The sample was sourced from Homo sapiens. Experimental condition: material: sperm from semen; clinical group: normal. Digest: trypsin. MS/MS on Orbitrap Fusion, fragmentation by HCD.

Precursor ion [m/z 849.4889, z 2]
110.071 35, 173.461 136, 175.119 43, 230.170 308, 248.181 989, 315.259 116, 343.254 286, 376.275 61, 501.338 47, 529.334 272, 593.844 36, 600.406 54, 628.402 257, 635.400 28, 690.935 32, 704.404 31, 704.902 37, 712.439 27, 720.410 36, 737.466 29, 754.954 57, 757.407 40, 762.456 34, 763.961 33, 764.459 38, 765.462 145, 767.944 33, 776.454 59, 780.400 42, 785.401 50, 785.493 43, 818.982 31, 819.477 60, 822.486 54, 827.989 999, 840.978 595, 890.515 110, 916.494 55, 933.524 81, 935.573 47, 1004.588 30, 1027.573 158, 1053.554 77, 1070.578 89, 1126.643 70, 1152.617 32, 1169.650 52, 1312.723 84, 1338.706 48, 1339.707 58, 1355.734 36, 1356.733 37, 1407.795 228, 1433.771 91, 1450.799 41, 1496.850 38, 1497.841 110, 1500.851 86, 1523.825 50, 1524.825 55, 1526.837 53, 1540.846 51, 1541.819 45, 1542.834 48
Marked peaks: 110.07 Imm-H, 230.17 cleaved tag, 315.26 a1, 343.25 b1, 376.28 y1, 737.47 a4, 762.46 y5, 765.46 b4, 819.48 y6, 840.98 prec-NH3++, 916.49 y7-NH3, 933.52 y7, 1338.71 y10-NH3, 1339.71 y10-NH3 isotope, 1355.73 y10, 1356.73 y10 isotope
Call: [+229.1629]-IHVWNGESGIK[+229.1629] 99%
Theoretical neutral mass: 1696.9666 Da
Error: -2.0 ppm
Protein: WD repeat-containing protein 82 (WDR82, Q6UXN9)
Location: 263-273
Protein's organism: Homo sapiens
Measured neutral mass: 1696.963 Da
Stretches of unproven order: H2-W4, E7-I10